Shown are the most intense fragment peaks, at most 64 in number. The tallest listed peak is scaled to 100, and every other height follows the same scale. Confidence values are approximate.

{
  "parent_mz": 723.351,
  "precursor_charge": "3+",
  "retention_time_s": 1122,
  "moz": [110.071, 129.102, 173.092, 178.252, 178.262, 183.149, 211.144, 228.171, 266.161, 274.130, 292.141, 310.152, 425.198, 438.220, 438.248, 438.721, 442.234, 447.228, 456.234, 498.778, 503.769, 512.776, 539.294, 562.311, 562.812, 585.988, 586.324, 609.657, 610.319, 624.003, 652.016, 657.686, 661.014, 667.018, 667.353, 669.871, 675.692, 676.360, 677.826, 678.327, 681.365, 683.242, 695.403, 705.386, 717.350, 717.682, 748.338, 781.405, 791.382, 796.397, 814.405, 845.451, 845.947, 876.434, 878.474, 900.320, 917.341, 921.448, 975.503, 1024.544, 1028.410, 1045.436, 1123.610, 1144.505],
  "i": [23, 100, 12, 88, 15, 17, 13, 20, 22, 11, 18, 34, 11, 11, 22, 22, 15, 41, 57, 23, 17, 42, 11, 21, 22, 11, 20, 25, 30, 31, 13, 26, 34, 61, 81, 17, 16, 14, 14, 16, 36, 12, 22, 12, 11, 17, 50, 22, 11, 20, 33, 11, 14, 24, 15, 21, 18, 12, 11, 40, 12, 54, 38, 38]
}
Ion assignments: 683.242 is y5, 917.341 is y7, 1045.436 is y8, 1144.505 is y9, 677.826 is y11++, 173.092 is b2, 310.152 is b3, 438.248 is b4, 539.294 is b5, 814.405 is b8, 456.234 is b9++, 1024.544 is b10, 512.776 is b10++, 1123.610 is b11, 562.311 is b11++, 669.871 is b13++, 878.474 is b16++, 900.320 is y7-NH3, 1028.410 is y8-NH3, 921.448 is y16-NH3++, 292.141 is b3-H2O, 796.397 is b8-H2O, 447.228 is b9-H2O++, 503.769 is b10-H2O++, 717.350 is p-H2O+++, 717.682 is p-NH3+++, 183.149 is PI-CO internal, 211.144 is PI internal, 228.171 is VK internal, 266.161 is HK internal, 110.071 is immonium H, 562.812 is b11++ M+1, 678.327 is y11++ M+1
Peptide matches:
1. ATHKTSTSPIVKSFNRNEC[Trioxidation]: moderate, 70%
2. none of these: very low, 30%

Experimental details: The sample analysed here came from Homo sapiens. Conditions of this sample: material: cell lysate affinity pull-down; extract: anti-HA pull-down. Protease for the digest: Glu-C. Mass spectrometer Orbitrap Fusion Lumos, fragmentation HCD.